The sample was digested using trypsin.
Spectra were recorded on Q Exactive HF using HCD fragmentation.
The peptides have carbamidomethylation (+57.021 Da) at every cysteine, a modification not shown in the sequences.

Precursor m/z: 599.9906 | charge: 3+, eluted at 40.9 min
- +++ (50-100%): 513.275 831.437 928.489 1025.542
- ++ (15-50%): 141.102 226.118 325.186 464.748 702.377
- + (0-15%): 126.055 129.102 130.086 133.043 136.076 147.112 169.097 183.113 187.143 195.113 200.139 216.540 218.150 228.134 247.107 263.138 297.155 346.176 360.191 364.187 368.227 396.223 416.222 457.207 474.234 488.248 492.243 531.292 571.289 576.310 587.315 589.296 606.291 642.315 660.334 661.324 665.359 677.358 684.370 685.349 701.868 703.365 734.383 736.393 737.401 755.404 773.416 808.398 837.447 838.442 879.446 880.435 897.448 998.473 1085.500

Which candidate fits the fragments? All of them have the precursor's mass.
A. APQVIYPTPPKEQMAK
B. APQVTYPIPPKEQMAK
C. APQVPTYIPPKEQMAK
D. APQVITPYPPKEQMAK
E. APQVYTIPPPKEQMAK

E, which is APQVYTIPPPKEQMAK. Compare the matched b and y ions: 12 for A, 13 for B, 12 for C, 12 for D and 16 for E.

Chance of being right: 0.99
Interpreted peaks:
y(1)-H2O: 129.102
y(1)-NH3: 130.086
immonium Y: 136.076
a(2): 141.102
y(1): 147.112
b(2): 169.097
PP internal: 195.113
y(2)-H2O: 200.139
y(2): 218.150
PQ internal: 226.118
QV internal: 228.134
VY internal: 263.138
b(3): 297.155
PQV internal: 325.186
VYT-H2O internal: 346.176
VYT internal: 364.187
a(4): 368.227
b(4): 396.223
y(7)^2: 416.222
y(8)^2: 464.748
PQVY internal: 488.248
QVYT internal: 492.243
y(9)^2: 513.275
y(15)^3: 576.310
PQVYT internal: 589.296
y(5): 606.291
b(6): 660.334
PPPKEQ internal: 677.358
y(12)^2: 701.868
PQVYTI internal: 702.377
y(6): 734.383
b(7)-H2O: 755.404
b(7): 773.416
y(7): 831.437
y(8): 928.489
y(9): 1025.542